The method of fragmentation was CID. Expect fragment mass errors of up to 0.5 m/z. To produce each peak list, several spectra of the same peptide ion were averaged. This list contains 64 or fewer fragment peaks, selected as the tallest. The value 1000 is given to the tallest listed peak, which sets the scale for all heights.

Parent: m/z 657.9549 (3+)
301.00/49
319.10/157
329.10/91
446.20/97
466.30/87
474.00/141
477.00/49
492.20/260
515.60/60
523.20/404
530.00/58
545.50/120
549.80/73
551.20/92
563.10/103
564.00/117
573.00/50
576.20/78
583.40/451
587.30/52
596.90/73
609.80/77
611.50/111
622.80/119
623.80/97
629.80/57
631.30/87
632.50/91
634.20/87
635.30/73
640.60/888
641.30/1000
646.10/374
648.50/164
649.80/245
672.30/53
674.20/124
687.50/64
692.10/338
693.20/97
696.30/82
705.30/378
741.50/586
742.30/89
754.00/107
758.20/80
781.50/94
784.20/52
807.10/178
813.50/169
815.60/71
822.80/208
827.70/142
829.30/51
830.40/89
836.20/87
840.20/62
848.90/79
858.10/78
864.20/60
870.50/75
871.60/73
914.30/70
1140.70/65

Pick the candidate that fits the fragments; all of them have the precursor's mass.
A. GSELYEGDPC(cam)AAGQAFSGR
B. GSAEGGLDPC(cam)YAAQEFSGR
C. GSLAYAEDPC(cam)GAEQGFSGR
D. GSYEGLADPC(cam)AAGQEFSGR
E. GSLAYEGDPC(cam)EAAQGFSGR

Option C: GSLAYAEDPC(cam)GAEQGFSGR. Matches among the b and y ions: 5 for A, 5 for B, 14 for C, 3 for D and 8 for E.

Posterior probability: 99%
Annotated peaks:
319.10 → y3
329.10 → b4
466.30 → y4
474.00 → b5-H2O
492.20 → b5
523.20 → y5
563.10 → b6
583.40 → y11^2
596.90 → b12^2
634.20 → y6-NH3
640.60 → y12^2
674.20 → b7-H2O
692.10 → b7
693.20 → b7+i
696.30 → y13-H2O^2
705.30 → y13^2
754.00 → b15^2
807.10 → b8
822.80 → y15^2
827.70 → b16^2
848.90 → y16-H2O^2
858.10 → y16^2
914.30 → y17^2